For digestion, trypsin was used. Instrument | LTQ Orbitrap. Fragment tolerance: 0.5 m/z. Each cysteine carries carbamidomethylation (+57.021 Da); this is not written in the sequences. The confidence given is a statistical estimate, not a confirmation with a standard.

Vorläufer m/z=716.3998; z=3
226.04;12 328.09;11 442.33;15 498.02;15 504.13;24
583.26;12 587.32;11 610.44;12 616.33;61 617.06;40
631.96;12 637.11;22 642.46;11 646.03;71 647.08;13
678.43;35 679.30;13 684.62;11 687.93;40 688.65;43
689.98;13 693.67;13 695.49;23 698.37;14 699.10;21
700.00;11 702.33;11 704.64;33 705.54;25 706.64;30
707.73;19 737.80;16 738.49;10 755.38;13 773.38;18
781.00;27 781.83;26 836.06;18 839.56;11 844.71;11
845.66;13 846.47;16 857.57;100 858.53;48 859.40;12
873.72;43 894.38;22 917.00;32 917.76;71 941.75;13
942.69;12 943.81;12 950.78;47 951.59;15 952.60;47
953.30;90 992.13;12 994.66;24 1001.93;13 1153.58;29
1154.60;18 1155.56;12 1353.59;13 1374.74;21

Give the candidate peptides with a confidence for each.
DKASGQSVPLGIHPSNVVITK
Probability correct: 99%

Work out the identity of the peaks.
y8: 857.57
y9: 994.66
y9(2+): 498.02
y13: 1374.74
y13(2+): 687.93
y15(2+): 781.00
y17(2+): 873.72
y18(2+): 917.00
y19(2+): 952.60
y20(3+): 678.43
b6: 587.32
b8: 773.38
b12: 1153.58
b13(2+): 646.03
b17(2+): 844.71
b18(2+): 894.38
b19(2+): 950.78
y8-18: 839.56
b8-18: 755.38
b13-18(2+): 637.11
b19-18(2+): 941.75
b20-18(2+): 992.13
y4-18 or b5-17: 442.33
y14(2+) or b15(2+): 737.80
y8+i: 858.53
b12+i: 1154.60

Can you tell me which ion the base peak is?
Ion y8 is the peak at m/z 857.57: the last 8 residues (PSNVVITK), charge 1+.